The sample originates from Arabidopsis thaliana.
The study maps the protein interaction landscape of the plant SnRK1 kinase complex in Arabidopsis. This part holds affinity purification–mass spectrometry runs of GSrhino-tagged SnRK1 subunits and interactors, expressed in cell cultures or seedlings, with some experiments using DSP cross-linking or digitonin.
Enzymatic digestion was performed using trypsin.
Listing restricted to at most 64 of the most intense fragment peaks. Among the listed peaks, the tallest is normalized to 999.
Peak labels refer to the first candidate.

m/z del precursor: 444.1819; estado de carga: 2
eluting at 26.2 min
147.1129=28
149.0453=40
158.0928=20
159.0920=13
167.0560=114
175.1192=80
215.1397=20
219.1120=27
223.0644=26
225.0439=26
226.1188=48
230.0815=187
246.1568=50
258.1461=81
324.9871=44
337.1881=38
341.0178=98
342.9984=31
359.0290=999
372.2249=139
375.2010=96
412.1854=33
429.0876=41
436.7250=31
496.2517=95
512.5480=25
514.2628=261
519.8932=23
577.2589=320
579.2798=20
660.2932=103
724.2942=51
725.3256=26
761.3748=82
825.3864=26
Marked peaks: 175.1192 y1; 246.1568 y2; 375.2010 y3; 577.2589 y5; 724.2942 y6; 158.0928 y1-NH3; 660.2932 y6-CH4SO; 412.1854 prec-CH4SO²⁺
Interpretation: YM[Oxidation]SDEAR
Certainty: firm, 99%
Mods: oxidation on M2 | Precursor mass error: +0.2 ppm | Explained intensity: 23% | Bonds covered: 5 of 6 | Stretches of unproven order: S3-D4